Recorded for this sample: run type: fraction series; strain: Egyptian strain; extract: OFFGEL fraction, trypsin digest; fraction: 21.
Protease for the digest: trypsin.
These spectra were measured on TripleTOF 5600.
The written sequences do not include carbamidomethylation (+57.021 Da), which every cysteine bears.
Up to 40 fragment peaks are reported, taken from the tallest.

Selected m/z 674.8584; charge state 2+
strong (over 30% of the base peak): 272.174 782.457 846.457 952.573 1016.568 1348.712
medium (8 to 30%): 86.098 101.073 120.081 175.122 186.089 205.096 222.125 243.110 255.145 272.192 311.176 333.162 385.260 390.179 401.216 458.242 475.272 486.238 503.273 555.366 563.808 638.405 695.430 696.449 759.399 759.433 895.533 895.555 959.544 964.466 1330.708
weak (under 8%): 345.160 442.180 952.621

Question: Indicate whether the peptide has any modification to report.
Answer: Yes. Present: oxidation on M8.

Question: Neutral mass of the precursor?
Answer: The expression (m/z − 1.00728) × 2 evaluates to 1347.702 Da.

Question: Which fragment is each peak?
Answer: 175.122 is y1 +R; 272.174 is y2 +P; 385.260 is y3 +I; 555.366 is y5 +GL; 759.433 is y7 +GM[+15.9949]; 846.457 is y8 +S; 959.544 is y9 +L; 1016.568 is y10 +G; 205.096 is b2 +FG; 333.162 is b3 +Q; 390.179 is b4 +G; 503.273 is b5 +L; 964.466 is b10; 255.145 is y2-NH3; 638.405 is y6-CH4SO; 695.430 is y7-CH4SO; 782.457 is y8-CH4SO; 952.573 is y10-CH4SO; 563.808 is y11-H2O^2+; 486.238 is b5-NH3; 475.272 is a5; 1348.712 is p; 186.089 is GQ internal; 243.110 is GQG internal; 86.098 is L/I immonium; 101.073 is Q immonium; 120.081 is F immonium

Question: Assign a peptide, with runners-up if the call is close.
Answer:
- FGQGLSGM[+15.9949]GLIPR	very strong, 99%

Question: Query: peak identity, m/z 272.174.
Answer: The identity of the m/z 272.174 peak is y2: the last 2 residues (PR), charge 1+.

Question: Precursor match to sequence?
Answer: Theoretical m/z 674.8557; mass error +4.0 ppm.